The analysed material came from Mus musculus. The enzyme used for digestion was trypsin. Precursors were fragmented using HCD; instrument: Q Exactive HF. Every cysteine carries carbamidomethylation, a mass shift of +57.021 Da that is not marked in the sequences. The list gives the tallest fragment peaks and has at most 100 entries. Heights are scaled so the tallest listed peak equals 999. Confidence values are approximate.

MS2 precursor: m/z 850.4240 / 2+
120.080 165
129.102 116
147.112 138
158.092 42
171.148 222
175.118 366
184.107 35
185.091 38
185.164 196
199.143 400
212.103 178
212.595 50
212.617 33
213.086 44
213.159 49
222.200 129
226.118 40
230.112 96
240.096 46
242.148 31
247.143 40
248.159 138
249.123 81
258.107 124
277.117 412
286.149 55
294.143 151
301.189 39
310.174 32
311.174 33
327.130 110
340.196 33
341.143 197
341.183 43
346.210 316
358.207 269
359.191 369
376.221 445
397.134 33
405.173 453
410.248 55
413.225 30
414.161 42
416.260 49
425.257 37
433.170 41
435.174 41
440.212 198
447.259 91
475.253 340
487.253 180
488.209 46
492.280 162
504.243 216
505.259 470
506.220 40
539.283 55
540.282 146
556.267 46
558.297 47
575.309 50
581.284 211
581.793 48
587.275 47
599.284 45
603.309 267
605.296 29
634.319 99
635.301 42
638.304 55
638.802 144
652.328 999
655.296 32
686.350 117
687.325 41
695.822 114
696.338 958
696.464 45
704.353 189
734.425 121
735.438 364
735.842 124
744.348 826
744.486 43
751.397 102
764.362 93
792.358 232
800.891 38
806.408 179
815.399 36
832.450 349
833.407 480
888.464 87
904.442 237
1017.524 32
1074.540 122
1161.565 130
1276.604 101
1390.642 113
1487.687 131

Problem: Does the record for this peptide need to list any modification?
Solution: Yes, this peptide has deamidation on N5.

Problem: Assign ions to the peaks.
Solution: 175.118 is y1 +R, 599.284 is y5, 696.338 is y6 +P, 833.407 is y7 +H, 904.442 is y8 +A, 1017.524 is y9 +I, 1074.540 is y10 +G, 1161.565 is y11 +S, 581.284 is y11 2+, 1276.604 is y12 +N(deam), 638.802 is y12 2+, 1390.642 is y13 +N, 695.822 is y13 2+, 1487.687 is y14 +P, 744.348 is y14 2+, 800.891 is y15 2+ +L, 213.159 is b2 +VL, 539.283 is b5 +PNN(deam), 158.092 is y1-NH3, 286.149 is y2-H2O, 815.399 is y7-H2O, 735.842 is y14-NH3 2+, 185.164 is a2, 242.148 is internal GIA, 327.130 is internal PNN(deam), 414.161 is internal PNN(deam)S, 440.212 is internal LPNN(deam)

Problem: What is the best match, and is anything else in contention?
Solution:
1. VLPNN(deam)SGIAHPGHTER | 0.98